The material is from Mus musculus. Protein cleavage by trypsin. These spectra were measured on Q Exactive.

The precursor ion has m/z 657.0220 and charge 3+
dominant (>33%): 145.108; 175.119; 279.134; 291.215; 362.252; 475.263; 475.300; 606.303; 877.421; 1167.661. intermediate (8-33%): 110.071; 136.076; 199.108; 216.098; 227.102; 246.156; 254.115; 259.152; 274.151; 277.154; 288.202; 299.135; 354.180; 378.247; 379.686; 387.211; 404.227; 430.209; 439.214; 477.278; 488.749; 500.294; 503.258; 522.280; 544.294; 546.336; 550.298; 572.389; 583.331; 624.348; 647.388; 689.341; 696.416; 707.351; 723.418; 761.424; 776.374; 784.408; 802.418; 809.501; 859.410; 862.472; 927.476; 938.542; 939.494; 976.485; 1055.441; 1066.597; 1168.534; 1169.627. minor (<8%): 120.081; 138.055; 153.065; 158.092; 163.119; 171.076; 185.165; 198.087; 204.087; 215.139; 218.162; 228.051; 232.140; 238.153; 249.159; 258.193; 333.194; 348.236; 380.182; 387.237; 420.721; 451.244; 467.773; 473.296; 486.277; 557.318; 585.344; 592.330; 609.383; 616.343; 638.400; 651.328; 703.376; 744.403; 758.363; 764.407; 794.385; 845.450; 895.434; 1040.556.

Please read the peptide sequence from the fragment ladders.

Precursor: m/z 657.0220; charge: 3+; neutral mass: 1968.044 Da.

y-ion series, C-terminus onward, starting at 19.018 (water plus a proton):
y1 291.215: +272.197 = K(+144.10)
y2 378.247: +87.032 = S
y3 475.300: +97.053 = P
y4 546.336: +71.036 = A
y5 647.388: +101.052 = T
y6 761.424: +114.036 = N
y7 862.472: +101.048 = T
From the final y ion to the full peptide (MH+): 1106.58 = an unread stretch

b series, read from the N-terminus, beginning at a proton (1.007):
b1 232.140: +231.133 = S with the terminal +144.10
b2 333.194: +101.054 = T
b3 404.227: +71.033 = A
b4 475.263: +71.036 = A
b5 606.303: +131.040 = M
b6 707.351: +101.048 = T
b7 794.385: +87.034 = S
b8 895.434: +101.049 = T

b 895.434 plus y 862.472 differs from the neutral mass plus two protons by 212.15 = a gap that fits L/I + V (order open)

That gives [iTRAQ4plex]-STAAMTST<212.15>TNTAPSK[iTRAQ4plex]; these steps do not settle the rest.

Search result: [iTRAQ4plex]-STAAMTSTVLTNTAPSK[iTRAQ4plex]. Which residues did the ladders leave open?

212.15 Da is VL, whose residues add up to 212.152.
Its calculated mass is 1968.044 Da, and the precursor gives 1968.044.

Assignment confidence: very strong, 99%
Identified fragments:
ion	m/z
y1	291.215
y2	378.247
y3	475.300
y3(2+)	238.153
y4	546.336
y5	647.388
y6	761.424
y7	862.472
b1	232.140
b2	333.194
b3	404.227
b4	475.263
b5	606.303
b6	707.351
b7	794.385
b8	895.434
y6-17	744.403
y7-17	845.450
b6-18	689.341
b7-18	776.374
b8-18	877.421
b9-18	976.485
intact tag	145.108